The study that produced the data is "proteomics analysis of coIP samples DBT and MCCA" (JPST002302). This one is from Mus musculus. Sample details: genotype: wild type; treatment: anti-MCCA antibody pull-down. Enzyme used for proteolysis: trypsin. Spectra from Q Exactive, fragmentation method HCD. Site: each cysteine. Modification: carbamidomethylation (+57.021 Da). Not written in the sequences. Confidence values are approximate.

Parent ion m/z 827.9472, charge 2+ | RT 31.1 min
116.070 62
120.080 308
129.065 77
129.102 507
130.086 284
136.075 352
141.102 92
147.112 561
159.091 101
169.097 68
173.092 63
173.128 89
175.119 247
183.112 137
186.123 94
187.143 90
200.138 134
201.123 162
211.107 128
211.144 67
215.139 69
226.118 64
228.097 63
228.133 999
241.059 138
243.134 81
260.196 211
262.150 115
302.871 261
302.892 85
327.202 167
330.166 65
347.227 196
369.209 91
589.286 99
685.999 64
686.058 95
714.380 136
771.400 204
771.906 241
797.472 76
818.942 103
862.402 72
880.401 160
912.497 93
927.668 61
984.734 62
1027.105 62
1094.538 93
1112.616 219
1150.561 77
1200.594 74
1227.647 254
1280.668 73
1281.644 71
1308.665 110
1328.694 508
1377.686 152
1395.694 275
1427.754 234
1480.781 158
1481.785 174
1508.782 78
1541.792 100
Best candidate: INVTDSLDLTTLSIK, carrying a sodium ion in place of a proton (+21.982 Da) at an undetermined site
Match confidence: 0.90
Measured neutral mass: 1653.880 Da
Identified fragments:
116.070 62 unknown
120.080 308 unknown
129.065 77 unknown
129.102 507 y1-H2O
130.086 284 y1-NH3
136.075 352 unknown
141.102 92 unknown
147.112 561 y1
159.091 101 unknown
169.097 68 unknown
173.092 63 unknown
173.128 89 internal VT-CO
175.119 247 unknown
183.112 137 internal VT-H2O
186.123 94 unknown
187.143 90 internal LT-CO
200.138 134 a2
201.123 162 internal VT
211.107 128 b2-NH3
211.144 67 unknown
215.139 69 internal LT
226.118 64 unknown
228.097 63 unknown
228.133 999 b2
241.059 138 unknown
243.134 81 unknown
260.196 211 y2
262.150 115 unknown
302.871 261 unknown
302.892 85 unknown
327.202 167 b3
330.166 65 unknown
347.227 196 y3
369.209 91 unknown
589.286 99 unknown
685.999 64 unknown
686.058 95 unknown
714.380 136 y13²⁺
771.400 204 y14²⁺
771.906 241 y14²⁺+i
797.472 76 unknown
818.942 103 p-H2O²⁺
862.402 72 unknown
880.401 160 b8
912.497 93 y8
927.668 61 unknown
984.734 62 unknown
1027.105 62 unknown
1094.538 93 b10
1112.616 219 y10
1150.561 77 unknown
1200.594 74 unknown
1227.647 254 y11
1280.668 73 a12
1281.644 71 unknown
1308.665 110 b12
1328.694 508 y12
1377.686 152 b13-H2O
1395.694 275 b13
1427.754 234 y13
1480.781 158 a14
1481.785 174 a14+i
1508.782 78 b14
1541.792 100 y14